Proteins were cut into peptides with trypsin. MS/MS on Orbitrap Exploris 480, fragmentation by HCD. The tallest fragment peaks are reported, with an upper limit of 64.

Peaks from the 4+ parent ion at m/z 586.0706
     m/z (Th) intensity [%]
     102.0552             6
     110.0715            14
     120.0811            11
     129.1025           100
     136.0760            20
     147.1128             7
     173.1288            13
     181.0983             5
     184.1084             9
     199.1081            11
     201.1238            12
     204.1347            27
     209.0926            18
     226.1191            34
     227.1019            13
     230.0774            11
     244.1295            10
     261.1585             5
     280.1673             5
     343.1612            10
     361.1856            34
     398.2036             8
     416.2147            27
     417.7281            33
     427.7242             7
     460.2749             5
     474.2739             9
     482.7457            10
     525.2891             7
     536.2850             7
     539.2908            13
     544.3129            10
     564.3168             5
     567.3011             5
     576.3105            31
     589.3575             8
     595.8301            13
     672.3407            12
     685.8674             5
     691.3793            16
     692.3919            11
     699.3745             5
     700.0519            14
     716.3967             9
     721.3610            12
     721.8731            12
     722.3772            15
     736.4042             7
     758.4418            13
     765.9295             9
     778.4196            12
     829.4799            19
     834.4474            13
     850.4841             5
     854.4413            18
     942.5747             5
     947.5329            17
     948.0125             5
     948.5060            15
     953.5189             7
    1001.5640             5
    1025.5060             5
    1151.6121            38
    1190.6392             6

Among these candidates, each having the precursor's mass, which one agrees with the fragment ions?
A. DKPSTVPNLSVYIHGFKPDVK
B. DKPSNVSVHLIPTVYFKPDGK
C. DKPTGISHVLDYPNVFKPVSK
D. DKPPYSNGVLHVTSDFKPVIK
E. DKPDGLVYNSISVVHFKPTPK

Candidate B.

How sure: 99%
Peak labels: Imm-H 110.0715; Imm-F 120.0811; y1-18 129.1025; Imm-Y 136.0760; y1 147.1128; internal-TV-28 173.1288; internal-PT-18 181.0983; internal-PT 199.1081; internal-TV 201.1238; y2 204.1347; b2-18 226.1191; b2-17 227.1019; b2 244.1295; y4-18 398.2036; y4 416.2147; y7^2 427.7242; b9^2 482.7457; y19^4 525.2891; internal-YFKP 536.2850; b10^2 539.2908; y5 544.3129; y10-18^2 567.3011; y10^2 576.3105; b11^2 595.8301; y6 691.3793; y19^3 700.0519; internal-PTVYFK 736.4042; y7 854.4413; y8 953.5189; y10 1151.6121